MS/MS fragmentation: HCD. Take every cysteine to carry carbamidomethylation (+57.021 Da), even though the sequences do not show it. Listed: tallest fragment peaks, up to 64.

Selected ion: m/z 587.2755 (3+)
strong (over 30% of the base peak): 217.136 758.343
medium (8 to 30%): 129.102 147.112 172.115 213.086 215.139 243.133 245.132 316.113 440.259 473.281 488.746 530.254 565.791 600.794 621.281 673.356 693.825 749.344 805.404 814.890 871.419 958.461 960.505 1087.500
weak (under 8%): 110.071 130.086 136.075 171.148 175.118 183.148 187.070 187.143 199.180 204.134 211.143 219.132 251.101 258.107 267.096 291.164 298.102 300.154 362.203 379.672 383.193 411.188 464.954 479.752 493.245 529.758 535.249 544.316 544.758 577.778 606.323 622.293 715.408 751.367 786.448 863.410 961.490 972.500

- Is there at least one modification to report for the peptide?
  Negative.

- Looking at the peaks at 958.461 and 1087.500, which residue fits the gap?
  Delta = 129.039; match: glutamate (E) (residue mass 129.043).

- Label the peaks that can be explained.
  y1 147.112, y2 204.134, y3 291.164, y6 621.281, y7 758.343, y7++ 379.672, y8 871.419, y9 958.461, y10 1087.500, y11++ 600.794, y13++ 693.825, y15++ 814.890, b2 245.132, y1-H2O 129.102, y1-NH3 130.086, y10-H2O++ 535.249, y14-H2O++ 749.344, a2 217.136, internal EG 187.070, internal IE-CO 215.139, internal IE 243.133, internal EGE-H2O 298.102, internal IEG 300.154, internal EGE 316.113, imm H 110.071

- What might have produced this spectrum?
  MIEGEIESLHSENSGK, 99%

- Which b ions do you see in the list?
  b2.

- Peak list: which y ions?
  y1, y2, y3, y6, y7, y8, y9, y10, y11, y13 and y15.

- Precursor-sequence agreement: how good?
  Computed m/z 587.2771, giving -2.7 ppm error.